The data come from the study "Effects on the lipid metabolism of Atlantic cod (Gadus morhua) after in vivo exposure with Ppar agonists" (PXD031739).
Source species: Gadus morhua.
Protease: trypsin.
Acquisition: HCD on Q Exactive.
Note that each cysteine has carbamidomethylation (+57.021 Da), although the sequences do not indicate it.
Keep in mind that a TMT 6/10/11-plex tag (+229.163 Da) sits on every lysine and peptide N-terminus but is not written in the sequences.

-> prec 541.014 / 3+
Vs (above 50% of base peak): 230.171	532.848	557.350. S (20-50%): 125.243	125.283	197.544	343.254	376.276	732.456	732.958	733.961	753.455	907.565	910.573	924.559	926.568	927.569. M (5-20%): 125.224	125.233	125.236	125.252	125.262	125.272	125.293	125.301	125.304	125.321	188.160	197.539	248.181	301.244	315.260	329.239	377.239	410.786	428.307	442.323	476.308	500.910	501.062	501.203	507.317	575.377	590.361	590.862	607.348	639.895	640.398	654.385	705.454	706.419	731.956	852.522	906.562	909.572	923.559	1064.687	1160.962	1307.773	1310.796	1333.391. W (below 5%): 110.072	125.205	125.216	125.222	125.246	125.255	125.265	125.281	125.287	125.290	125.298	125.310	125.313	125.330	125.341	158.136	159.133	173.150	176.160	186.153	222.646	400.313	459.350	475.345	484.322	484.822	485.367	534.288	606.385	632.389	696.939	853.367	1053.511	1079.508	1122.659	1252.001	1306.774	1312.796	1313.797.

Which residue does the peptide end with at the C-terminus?
The residue is lysine (K).

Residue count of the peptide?
8 residues.

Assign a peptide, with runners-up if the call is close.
{"IVDPFSKK": "99%"}

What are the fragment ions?
230.171 whole tag, 315.260 a1, 343.254 b1, 376.276 y1, 410.786 y3++, 442.323 b2, 484.322 y4++, 532.848 y5++, 557.350 b3, 590.361 y6++, 590.862 y6++ M+1, 639.895 y7++, 640.398 y7++ M+1, 1064.687 y5

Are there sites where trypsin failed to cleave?
Missed after K7; count 1.

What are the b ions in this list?
b1, b2 and b3.